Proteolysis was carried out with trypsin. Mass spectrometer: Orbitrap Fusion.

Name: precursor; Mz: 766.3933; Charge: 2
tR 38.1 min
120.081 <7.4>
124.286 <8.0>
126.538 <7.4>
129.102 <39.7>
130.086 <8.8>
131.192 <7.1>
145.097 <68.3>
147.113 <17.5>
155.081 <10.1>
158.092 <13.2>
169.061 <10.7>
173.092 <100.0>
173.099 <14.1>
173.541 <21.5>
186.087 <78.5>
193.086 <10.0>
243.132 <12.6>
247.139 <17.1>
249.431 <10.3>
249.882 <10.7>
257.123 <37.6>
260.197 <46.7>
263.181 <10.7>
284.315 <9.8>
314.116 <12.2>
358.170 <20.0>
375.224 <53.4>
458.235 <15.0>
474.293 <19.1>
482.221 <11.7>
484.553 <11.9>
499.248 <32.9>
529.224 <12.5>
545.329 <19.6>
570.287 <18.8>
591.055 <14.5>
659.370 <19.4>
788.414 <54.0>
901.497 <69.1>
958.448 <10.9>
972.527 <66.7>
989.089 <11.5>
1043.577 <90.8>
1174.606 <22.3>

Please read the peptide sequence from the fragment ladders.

The precursor's neutral mass is 1530.772 Da, given m/z 766.3933 and charge 2+.

y series | from C-terminus | start H2O + H+ (19.018):
y1 147.113: +128.095 = K
y2 260.197: +113.084 = L/I
y3 375.224: +115.027 = D
y4 474.293: +99.069 = V
y5 545.329: +71.036 = A
y6 659.370: +114.041 = N
y7 788.414: +129.044 = E
y8 901.497: +113.083 = L/I
y9 972.527: +71.030 = A
y10 1043.577: +71.050 = A
y11 1174.606: +131.029 = M
Delta mass, final y ion to intact peptide (MH+): 357.17 = residues left unassigned

b series | from N-terminus | start H+ (1.007):
b2 173.092: +172.085 = a gap (could be A + T, in either order)
b4 358.170: +185.078 = a gap (could be A + N, or G + Q, in either order)

Together the steps give <gap 172.085><gap 185.078>MAALENAVDLK, with each open stretch written as its mass. Leu and Ile weigh the same, so both are written L.

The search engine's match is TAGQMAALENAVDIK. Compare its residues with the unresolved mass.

- TA: calculated 172.085, observed 172.085
- GQ: calculated 185.080, observed 185.078
Peptide mass: 1530.771 Da (calculated).

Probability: 0.99
Peak labels: 129.102 y1-H2O+ | 130.086 y1-NH3+ | 145.097 a2+ | 147.113 y1+ | 155.081 b2-H2O+ | 158.092 int GQ-CO | 173.092 b2+ | 186.087 int GQ | 243.132 int LE | 257.123 int AGQ | 260.197 y2+ | 358.170 b4+ | 375.224 y3+ | 474.293 y4+ | 545.329 y5+ | 659.370 y6+ | 788.414 y7+ | 901.497 y8+ | 972.527 y9+ | 1043.577 y10+ | 1174.606 y11+